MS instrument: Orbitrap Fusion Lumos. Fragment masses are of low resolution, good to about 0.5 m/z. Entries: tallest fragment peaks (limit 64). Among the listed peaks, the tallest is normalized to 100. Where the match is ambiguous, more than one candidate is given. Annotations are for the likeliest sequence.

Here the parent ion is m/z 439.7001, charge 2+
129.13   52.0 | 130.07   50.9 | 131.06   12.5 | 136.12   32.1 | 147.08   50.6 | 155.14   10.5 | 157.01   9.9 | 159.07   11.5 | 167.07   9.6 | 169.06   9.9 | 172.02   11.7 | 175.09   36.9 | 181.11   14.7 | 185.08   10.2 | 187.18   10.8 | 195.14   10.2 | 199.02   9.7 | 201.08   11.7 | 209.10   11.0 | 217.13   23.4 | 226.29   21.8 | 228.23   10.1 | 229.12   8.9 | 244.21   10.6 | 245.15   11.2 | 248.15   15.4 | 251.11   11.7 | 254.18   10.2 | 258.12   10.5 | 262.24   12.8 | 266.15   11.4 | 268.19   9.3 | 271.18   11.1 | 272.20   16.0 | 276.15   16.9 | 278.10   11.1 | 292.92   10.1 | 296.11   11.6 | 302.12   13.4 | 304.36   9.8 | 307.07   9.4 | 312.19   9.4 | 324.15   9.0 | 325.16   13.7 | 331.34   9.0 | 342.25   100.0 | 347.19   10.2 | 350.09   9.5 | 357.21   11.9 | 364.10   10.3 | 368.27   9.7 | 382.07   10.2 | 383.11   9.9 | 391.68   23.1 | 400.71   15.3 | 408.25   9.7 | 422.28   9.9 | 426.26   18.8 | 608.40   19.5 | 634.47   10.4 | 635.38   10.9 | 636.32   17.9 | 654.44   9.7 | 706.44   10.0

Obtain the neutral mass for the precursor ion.
It comes to 877.386 Da, via (m/z − 1.00728) × 2.

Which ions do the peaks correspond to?
129.13  a2
147.08  y1
157.01  b2
244.21  b3
276.15  y2
635.38  y5

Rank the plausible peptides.
  VGSPM[Oxidation]DEK | 0.98

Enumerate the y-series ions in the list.
y1, y2 and y5.

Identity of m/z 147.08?
The ion y1 gives the peak at m/z 147.08; it corresponds to the last residue (K), charge 1+.

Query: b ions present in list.
b2 and b3.

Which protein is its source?
Uncharacterized protein CXorf49 homolog (Q9D454), residues 82 to 89.